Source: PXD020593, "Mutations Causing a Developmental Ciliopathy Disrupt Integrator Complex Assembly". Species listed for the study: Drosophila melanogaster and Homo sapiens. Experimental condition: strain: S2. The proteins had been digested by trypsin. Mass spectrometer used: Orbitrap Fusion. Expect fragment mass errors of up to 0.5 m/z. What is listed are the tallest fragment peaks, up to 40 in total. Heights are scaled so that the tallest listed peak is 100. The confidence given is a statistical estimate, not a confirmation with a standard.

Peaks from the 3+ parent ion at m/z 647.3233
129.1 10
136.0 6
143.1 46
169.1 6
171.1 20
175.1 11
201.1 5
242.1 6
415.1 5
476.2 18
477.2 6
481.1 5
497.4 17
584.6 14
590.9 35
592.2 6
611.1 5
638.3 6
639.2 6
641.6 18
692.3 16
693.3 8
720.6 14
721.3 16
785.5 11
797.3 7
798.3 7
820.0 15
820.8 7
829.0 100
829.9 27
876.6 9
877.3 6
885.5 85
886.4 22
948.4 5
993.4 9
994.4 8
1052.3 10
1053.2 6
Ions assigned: 175.1 y1 | 476.2 y4 | 692.3 y6 | 415.1 y7^2+ | 721.3 y11^2+ | 481.1 y11^3+ | 785.5 y12^2+ | 829.0 y13^2+ | 885.5 y14^2+ | 171.1 b2 | 948.4 b8 | 820.0 y13-H2O^2+ | 876.6 y14-H2O^2+ | 143.1 a2 | 590.9 y14^3+ or y5 | 641.6 precursor-H2O^3+ | 136.0 imm(Y) | 477.2 y4 13C | 693.3 y6 13C
Candidate peptides:
#1 GIISEYREYHTDTTVR (0.99)
Modified residues: none
Chemical formula: C84H130N24O29
Calculated mass: 1938.9436 Da
Intensity explained: 68%
Backbone bonds with an ion: 9 of 15
Organism: Drosophila melanogaster
Residues the ladder does not order: G1-I2, Y6-E8, T11-D12, T13-V15